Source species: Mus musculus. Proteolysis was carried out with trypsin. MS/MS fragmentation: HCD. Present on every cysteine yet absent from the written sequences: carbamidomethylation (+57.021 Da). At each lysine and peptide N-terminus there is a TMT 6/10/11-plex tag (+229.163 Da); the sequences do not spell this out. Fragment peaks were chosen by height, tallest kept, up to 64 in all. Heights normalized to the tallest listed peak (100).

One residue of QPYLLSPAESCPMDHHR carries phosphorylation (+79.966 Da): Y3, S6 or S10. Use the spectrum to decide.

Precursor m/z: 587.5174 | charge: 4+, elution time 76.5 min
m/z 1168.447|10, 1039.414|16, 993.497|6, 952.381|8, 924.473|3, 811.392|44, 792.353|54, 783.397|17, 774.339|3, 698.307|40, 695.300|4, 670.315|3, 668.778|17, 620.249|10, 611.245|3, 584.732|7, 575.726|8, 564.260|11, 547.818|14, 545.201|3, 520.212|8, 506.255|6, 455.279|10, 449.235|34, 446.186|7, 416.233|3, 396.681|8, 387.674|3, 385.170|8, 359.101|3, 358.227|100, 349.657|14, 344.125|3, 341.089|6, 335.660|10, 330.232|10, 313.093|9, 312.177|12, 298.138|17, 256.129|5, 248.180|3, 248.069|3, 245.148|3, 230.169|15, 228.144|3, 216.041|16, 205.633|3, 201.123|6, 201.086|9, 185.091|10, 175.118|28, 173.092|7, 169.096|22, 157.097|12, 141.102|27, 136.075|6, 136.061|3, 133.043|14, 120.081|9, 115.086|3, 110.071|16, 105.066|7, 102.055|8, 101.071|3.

QPY[+79.9663]LLSPAESCPMDHHR, modified at Y3. Checked against b3 at 698.307, b4 at 811.392 and b5 at 924.473: Y3 fits, no fit for S6. Supporting ion data: y11 2+ at 668.778, b3 at 698.307 and b4 at 811.392. Fit: Y3, not S10.

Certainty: 99%
Fragment assignments: imm(Q) 101.071; imm(E) 102.055; imm(H) 110.071; imm(C(cam)) 133.043; imm(Y) 136.075; internal PA-CO 141.102; internal SP-CO 157.097; internal PA 169.096; internal AE-CO 173.092; y1 175.118; internal SP 185.091; internal AE 201.086; internal LS 201.123; imm(Y(ph)) 216.041; intact tag 230.169; internal SC 248.069; internal SPA 256.129; internal PAE 298.138; y2 312.177; internal PY[+79.9663]-CO 313.093; a1 330.232; internal PY[+79.9663] 341.089; internal PMD 344.125; b1 358.227; internal SPAE 385.170; y6-H2O 2+ 387.674; y6 2+ 396.681; y11 3+ 446.186; y3 449.235; b2 455.279; y8 2+ 520.212; internal PAESC 545.201; y4 564.260; y9-H2O 2+ 575.726; y9 2+ 584.732; y10-H2O 2+ 611.245; y10 2+ 620.249; y11 2+ 668.778; a3 670.315; y5 695.300; b3 698.307; y6-H2O 774.339; a4 783.397; y6 792.353; b4 811.392; b5 924.473; y7 952.381; b6-H2O 993.497; y8 1039.414; y9 1168.447